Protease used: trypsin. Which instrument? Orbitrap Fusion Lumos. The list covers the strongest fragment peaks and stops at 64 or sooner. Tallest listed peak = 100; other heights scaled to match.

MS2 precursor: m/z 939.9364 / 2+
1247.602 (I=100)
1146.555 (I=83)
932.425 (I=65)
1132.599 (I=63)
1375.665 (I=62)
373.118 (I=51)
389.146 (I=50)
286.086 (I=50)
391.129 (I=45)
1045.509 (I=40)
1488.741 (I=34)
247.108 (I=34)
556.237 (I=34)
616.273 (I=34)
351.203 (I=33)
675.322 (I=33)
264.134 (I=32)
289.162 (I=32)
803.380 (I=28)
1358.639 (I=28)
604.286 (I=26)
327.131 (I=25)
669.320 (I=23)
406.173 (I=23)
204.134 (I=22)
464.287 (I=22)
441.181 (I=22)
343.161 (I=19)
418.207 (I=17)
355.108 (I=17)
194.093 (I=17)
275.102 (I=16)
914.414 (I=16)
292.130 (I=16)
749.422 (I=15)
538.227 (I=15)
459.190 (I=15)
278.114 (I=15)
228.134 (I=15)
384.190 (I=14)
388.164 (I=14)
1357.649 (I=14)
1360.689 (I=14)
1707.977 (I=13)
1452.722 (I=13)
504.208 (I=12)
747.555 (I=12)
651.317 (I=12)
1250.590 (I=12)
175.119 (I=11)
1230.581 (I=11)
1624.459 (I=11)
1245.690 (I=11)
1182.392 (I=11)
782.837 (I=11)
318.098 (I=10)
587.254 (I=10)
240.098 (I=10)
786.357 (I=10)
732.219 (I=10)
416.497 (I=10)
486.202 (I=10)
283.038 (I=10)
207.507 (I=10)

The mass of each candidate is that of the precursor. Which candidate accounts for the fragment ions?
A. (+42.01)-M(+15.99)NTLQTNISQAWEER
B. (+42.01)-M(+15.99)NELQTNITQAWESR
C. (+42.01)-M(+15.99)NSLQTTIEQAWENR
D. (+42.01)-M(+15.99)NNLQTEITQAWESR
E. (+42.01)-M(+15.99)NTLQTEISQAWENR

C fits best. Counting the matched b and y ions gives 1 for A, 1 for B, 14 for C, 1 for D and 6 for E.

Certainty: high, 99%
Fragment ions:
y1	175.12
y2	289.16
y3	418.21
y4	604.29
y5	675.32
y6	803.38
y7	932.43
y8	1045.51
y9	1146.56
y10	1247.60
y11	1375.67
y12	1488.74
b3	391.13
b4	504.21
y4-NH3	587.25
y6-NH3	786.36
y7-H2O	914.41
y10-NH3	1230.58
y11-H2O	1357.65
y11-NH3	1358.64
b2-CH4SO	240.10
b2-H2O	286.09
b3-CH4SO	327.13
b3-H2O	373.12
b4-H2O	486.20
b6-CH4SO	669.32